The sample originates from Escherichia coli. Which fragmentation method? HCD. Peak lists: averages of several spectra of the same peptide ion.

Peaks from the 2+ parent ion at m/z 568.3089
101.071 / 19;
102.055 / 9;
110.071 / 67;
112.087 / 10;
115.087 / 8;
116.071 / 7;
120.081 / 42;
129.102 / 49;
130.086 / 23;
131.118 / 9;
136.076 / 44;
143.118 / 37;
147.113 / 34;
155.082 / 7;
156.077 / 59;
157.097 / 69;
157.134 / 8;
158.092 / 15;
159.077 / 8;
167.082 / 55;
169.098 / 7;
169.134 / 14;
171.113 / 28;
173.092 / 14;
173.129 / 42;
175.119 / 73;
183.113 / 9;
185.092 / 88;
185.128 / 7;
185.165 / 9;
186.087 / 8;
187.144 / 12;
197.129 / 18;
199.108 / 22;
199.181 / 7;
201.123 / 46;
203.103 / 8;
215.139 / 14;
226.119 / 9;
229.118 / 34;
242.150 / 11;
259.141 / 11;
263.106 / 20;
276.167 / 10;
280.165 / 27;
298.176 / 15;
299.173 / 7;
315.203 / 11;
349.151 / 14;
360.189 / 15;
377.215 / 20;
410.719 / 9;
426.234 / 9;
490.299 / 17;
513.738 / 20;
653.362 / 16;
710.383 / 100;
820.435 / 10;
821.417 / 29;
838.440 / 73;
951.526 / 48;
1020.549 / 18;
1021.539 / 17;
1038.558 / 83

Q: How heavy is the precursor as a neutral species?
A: The value is 1134.603 Da, the product of (m/z − 1.00728) and 2.

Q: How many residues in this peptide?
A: Residue count: 10.

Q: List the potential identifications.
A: PSLQGYITTR
Posterior probability: 0.99

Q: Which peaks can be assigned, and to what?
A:
101.071  imm(Q)
112.087  imm(R-17)
136.076  imm(Y)
157.097  a2
158.092  y1-17
167.082  b2-18
173.129  int(SL-28)
175.119  y1
183.113  int(SL-18)
185.092  b2
186.087  int(QG)
187.144  int(IT-28)
197.129  int(IT-18)
201.123  int(SL)
203.103  int(TT)
215.139  int(IT)
242.150  int(LQ)
259.141  y2-17
276.167  y2
280.165  b3-18
298.176  b3
299.173  int(LQG)
349.151  int(QGY)
360.189  y3-17
377.215  y3
410.719  y7-18(2+)
426.234  b4
490.299  y4
653.362  y5
710.383  y6
820.435  y7-18
821.417  y7-17
838.440  y7
951.526  y8
1020.549  y9-18
1021.539  y9-17
1038.558  y9

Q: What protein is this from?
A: Quinone oxidoreductase 1 (qorA, P28304), residues 264 to 273.

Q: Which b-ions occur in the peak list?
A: b2, b3 and b4.